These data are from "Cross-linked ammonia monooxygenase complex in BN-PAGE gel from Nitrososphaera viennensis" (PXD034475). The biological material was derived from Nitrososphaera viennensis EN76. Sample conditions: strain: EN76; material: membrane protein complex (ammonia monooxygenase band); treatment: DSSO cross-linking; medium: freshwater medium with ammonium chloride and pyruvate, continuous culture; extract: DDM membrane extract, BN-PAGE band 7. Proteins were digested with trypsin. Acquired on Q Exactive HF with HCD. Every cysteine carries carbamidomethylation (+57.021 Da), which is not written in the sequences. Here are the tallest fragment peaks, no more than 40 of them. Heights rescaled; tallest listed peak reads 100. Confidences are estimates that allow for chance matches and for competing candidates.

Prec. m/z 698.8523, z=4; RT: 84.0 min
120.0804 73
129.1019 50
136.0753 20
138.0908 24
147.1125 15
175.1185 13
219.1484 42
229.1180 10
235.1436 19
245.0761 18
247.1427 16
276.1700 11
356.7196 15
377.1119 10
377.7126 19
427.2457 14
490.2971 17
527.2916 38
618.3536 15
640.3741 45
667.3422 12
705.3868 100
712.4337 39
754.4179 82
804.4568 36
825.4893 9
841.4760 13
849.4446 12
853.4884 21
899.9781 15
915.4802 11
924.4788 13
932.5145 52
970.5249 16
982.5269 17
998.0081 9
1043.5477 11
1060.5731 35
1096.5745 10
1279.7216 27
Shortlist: {"ARDAILNVENFNDM(ox)IQQVSQTTLR": 0.99}
Elemental formula: C117H194N36O41S | Backbone bonds with an ion: 13 of 23 | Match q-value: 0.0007 | Species: Nitrososphaera viennensis | Stretches of unproven order: A1-I5, F11-I15, T21-L23
Identified fragments:
y1: 175.1185
y4: 490.2971
y5: 618.3536
y6: 705.3868
y7: 804.4568
y8: 932.5145
y9: 1060.5731
b5: 527.2916
b6: 640.3741
b7: 754.4179
b7++: 377.7126
b8: 853.4884
b8++: 427.2457
b9: 982.5269
b10: 1096.5745
y8-NH3: 915.4802
y9-NH3: 1043.5477
a8: 825.4893
int VE: 229.1180
int NDM(ox): 377.1119
imm. F: 120.0804